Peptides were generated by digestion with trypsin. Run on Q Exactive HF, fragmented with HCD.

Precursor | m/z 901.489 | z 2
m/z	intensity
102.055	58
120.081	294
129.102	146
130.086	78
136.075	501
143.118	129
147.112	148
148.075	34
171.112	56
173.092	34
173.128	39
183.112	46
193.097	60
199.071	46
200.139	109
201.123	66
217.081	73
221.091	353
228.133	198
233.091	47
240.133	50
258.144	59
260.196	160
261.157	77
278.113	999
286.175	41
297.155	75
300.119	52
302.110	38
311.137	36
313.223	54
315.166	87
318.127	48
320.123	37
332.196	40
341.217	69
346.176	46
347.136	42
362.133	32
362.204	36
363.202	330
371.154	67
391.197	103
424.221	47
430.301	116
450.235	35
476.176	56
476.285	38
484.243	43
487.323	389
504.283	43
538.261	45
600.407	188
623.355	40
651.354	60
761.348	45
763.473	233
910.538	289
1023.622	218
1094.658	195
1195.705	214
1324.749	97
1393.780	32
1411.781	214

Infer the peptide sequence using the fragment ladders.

Precursor m/z 901.489, charge 2+, neutral mass 1800.963 Da.

y series, reading in from the C-terminus, initial value water plus a proton (19.018):
y1 147.112: +128.094 = K
y2 260.196: +113.084 = L/I
y4 430.301: +170.105 = a gap consistent with A + V, or G + L/I
y5 487.323: +57.022 = G
y6 600.407: +113.084 = L/I
y7 763.473: +163.066 = Y
y8 910.538: +147.065 = F
y9 1023.622: +113.084 = L/I
y10 1094.658: +71.036 = A
y11 1195.705: +101.047 = T
y12 1324.749: +129.044 = E
y13 1411.781: +87.032 = S
From the final y ion to the full peptide (MH+): 390.19 = a gap that this step does not resolve

Starting from a proton (1.007), the b series reads from the N-terminus:
b2 221.091: +220.084 = a gap consistent with G + Y
b3 278.113: +57.022 = G
b4 391.197: +113.084 = L/I

Combined: <gap 220.084>GLSETALFYLG<gap 170.105>LK. These steps give only the mass of each gap. L is written for L/I.

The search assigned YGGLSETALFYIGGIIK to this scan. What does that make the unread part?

YG accounts for the 220.084 gap (calc. 220.085).
GI accounts for the 170.105 gap (calc. 170.106).
The whole peptide comes to 1800.966 Da, against 1800.963 measured.

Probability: 99%
Peak identities: b3+ (278.113) | imm(Y) (136.075) | y5+ (487.323) | b2+ (221.091) | a4+ (363.202) | imm(F) (120.081) | y8+ (910.538) | y7+ (763.473) | y9+ (1023.622) | y13+ (1411.781) | y11+ (1195.705) | GGL internal (228.133) | y10+ (1094.658) | y6+ (600.407) | y2+ (260.196) | y1+ (147.112) | y1-H2O+ (129.102) | GL-CO internal (143.118) | y4+ (430.301) | b4+ (391.197) | y12+ (1324.749) | GGLS internal (315.166) | y1-NH3+ (130.086) | LF internal (261.157) | SE internal (217.081) | IGGI internal (341.217) | LS internal (201.123) | a2+ (193.097) | GLS internal (258.144) | imm(E) (102.055) | GL internal (171.112) | SET-H2O internal (300.119) | GLS-H2O internal (240.133) | SET internal (318.127) | LFY internal (424.221) | LS-H2O internal (183.112) | SE-H2O internal (199.071) | b8-H2O+ (761.348) | TAL internal (286.175) | ALF internal (332.196) | LS-CO internal (173.128) | FY internal (311.137) | TA internal (173.092) | y13-H2O+ (1393.780)